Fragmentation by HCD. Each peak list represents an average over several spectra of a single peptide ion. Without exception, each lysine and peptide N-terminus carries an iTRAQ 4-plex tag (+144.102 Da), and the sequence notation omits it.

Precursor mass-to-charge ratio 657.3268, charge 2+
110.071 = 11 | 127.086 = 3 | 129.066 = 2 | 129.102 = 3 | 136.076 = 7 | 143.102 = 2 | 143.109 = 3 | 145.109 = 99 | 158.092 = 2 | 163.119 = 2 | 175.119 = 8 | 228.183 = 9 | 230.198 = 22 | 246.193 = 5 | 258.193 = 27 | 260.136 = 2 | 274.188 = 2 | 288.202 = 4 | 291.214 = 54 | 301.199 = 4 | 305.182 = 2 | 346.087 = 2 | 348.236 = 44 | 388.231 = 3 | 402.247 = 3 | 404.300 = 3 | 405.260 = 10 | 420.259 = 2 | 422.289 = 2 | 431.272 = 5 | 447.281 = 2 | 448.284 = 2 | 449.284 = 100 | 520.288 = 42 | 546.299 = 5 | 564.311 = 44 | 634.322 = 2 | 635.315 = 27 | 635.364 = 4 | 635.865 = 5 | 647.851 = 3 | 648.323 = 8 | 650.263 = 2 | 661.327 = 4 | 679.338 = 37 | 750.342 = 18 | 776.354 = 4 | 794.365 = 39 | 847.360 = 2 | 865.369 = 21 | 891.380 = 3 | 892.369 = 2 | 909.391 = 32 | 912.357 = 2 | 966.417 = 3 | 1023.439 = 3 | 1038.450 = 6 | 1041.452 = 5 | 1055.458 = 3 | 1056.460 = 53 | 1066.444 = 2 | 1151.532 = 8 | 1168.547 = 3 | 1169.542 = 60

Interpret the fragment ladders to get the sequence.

At charge 2+, a precursor m/z of 657.3268 gives a neutral mass of 1312.639 Da.

For the y series, read from the C-terminus and start from water plus a proton (19.018):
y1 291.214: +272.196 = K(+144.10)
y2 348.236: +57.022 = G
y3 449.284: +101.048 = T
y4 564.311: +115.027 = D
y5 679.338: +115.027 = D
y6 794.365: +115.027 = D
y7 909.391: +115.026 = D
y8 1056.460: +147.069 = F
From the last y ion up to MH+: 257.19 = L/I with the terminal +144.10

b ladder from the N-terminus, baseline proton = 1.007:
b1 258.193: +257.186 = L/I with the terminal +144.10
b2 405.260: +147.067 = F
b3 520.288: +115.028 = D
b4 635.315: +115.027 = D
b5 750.342: +115.027 = D
b6 865.369: +115.027 = D
b7 966.417: +101.048 = T
b8 1023.439: +57.022 = G
From the end of the b ladder to the whole peptide (MH+, less water): 272.20 = K(+144.10)

The spectrum matches LFDDDDTGK, whose calculated mass is 1312.639 Da. These steps cannot tell L from I.

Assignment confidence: confident, 99%
Peak assignments: whole tag = 145.11; a1 = 230.20; b1 = 258.19; y1-NH3 = 274.19; y1 = 291.21; internal DDD = 346.09; y2 = 348.24; b2 = 405.26; y3-H2O = 431.27; y3 = 449.28; b3 = 520.29; y4-H2O = 546.30; y4 = 564.31; b4 = 635.32; prec-H2O++ = 648.32; y5-H2O = 661.33; y5 = 679.34; b5 = 750.34; y6-H2O = 776.35; y6 = 794.37; b6-H2O = 847.36; b6 = 865.37; y7-H2O = 891.38; y7-NH3 = 892.37; y7 = 909.39; b7 = 966.42; b8 = 1023.44; y8-H2O = 1038.45; y8 = 1056.46